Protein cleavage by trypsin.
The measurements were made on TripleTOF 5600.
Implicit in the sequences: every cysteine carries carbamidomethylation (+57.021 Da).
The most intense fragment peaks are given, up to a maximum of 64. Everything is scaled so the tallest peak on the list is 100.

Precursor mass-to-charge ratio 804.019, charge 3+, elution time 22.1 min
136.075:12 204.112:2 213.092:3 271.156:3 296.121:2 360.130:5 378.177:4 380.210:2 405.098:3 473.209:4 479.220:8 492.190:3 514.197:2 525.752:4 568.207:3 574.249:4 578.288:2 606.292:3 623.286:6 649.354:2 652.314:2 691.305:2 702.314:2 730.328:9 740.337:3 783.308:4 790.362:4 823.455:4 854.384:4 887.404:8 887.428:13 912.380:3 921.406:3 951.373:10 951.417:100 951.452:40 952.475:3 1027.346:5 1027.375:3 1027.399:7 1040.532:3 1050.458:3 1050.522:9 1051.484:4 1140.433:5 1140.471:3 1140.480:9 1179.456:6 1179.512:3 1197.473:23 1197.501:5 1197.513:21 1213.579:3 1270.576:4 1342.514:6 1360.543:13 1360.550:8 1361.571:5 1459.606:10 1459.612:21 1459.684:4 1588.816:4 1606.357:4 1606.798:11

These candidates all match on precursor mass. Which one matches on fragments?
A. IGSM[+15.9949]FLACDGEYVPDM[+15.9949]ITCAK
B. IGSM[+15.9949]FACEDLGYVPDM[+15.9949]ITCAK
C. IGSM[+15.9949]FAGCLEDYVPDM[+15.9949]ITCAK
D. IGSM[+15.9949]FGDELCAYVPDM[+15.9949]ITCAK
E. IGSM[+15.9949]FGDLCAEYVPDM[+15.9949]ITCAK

B: IGSM[+15.9949]FACEDLGYVPDM[+15.9949]ITCAK. For the b and y ions, the match counts are 9 for A, 14 for B, 10 for C, 9 for D and 9 for E.

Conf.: 99%
Annotated peaks: 378.177 y3, 479.220 y4, 854.384 y7, 951.417 y8, 525.752 y9++, 1213.579 y10, 1270.576 y11, 623.286 b6, 783.308 b7, 1027.375 b9, 1140.471 b10, 1197.501 b11, 1360.550 b12, 1459.612 b13, 887.428 y8-CH4SO, 921.406 y16-NH3++, 574.249 PDM[+15.9949]IT internal, 136.075 immonium Y